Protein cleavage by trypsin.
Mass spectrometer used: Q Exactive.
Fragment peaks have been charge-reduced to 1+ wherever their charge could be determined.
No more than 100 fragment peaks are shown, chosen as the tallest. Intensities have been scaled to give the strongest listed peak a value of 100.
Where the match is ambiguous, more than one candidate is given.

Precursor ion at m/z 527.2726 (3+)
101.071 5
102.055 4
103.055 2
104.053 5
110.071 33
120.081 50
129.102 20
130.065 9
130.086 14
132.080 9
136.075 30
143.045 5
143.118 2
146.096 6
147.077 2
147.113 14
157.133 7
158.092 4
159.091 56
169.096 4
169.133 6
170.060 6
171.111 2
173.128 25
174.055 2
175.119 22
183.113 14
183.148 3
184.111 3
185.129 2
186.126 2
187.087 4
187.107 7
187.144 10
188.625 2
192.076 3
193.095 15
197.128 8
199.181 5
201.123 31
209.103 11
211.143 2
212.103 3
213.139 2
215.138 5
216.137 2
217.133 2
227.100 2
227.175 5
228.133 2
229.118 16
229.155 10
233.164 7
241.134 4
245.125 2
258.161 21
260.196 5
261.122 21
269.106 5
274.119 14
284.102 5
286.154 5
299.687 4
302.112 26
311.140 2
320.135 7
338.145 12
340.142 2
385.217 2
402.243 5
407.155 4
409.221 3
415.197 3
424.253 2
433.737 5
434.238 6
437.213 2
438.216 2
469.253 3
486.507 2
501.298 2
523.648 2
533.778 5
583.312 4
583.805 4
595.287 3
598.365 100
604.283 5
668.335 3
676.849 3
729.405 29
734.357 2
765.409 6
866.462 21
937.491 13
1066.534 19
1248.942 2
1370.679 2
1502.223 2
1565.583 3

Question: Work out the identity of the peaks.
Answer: 175.119 is y1 | 402.243 is y3 | 598.365 is y5 | 299.687 is y5++ | 729.405 is y6 | 866.462 is y7 | 433.737 is y7++ | 937.491 is y8 | 469.253 is y8++ | 1066.534 is y9 | 533.778 is y9++ | 583.312 is y10++ | 229.118 is b2 | 415.197 is b3 | 158.092 is y1-NH3 | 385.217 is y3-NH3 | 201.123 is a2 | 169.133 is int. PV-CO | 197.128 is int. PV | 209.103 is int. AH | 228.133 is int. LN | 258.161 is int. WV-CO | 269.106 is int. HM | 274.119 is int. DW-CO | 286.154 is int. WV | 302.112 is int. DW | 320.135 is int. EAH-H2O | 338.145 is int. EAH | 340.142 is int. AHM | 424.253 is int. PVLN | 437.213 is int. VEAH | 102.055 is immonium E | 104.053 is immonium M | 110.071 is immonium H | 159.091 is immonium W | 434.238 is y7++ isotope

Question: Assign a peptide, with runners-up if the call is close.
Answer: IDWVEAHMPVLNR
Estimated confidence: 0.99